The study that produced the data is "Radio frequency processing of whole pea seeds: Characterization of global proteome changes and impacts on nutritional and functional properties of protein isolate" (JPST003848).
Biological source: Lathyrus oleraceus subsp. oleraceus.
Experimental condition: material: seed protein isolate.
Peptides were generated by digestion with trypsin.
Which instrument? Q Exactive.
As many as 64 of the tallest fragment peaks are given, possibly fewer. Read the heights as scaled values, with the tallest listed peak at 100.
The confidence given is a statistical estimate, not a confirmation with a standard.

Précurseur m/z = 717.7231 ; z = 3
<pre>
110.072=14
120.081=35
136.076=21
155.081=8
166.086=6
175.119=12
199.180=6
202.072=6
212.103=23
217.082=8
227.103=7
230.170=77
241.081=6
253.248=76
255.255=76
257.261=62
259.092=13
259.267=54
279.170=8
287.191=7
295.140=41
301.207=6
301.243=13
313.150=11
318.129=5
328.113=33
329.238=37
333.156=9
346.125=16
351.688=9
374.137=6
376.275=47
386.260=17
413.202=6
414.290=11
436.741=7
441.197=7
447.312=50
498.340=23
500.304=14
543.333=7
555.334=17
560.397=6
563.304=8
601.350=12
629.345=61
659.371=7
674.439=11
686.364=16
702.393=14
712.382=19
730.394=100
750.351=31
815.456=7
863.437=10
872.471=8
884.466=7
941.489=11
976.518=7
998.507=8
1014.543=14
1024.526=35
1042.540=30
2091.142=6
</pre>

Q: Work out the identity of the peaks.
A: 376.275 (y1 +K[+229.1629]); 447.312 (y2 +A); 560.397 (y3 +L); 674.439 (y4 +N); 863.437 (y13²⁺); 329.238 (b1 +[+229.1629]-V); 555.334 (b3 +PE); 815.456 (b5 +M[+15.9949]I); 872.471 (b6 +G); 1042.540 (b8-CH4SO); 301.243 (a1); 230.170 (intact tag)

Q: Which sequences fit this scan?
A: [+229.1629]-VPEM[+15.9949]IGM[+15.9949]SELENLAK[+229.1629] 99%

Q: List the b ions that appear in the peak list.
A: b1, b3, b5 and b6.

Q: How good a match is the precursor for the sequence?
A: That is an error of +4.9 ppm, since the calculated m/z is 717.7196.

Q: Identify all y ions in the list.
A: y1, y2, y3, y4 and y13.

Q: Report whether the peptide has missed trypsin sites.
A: There are none.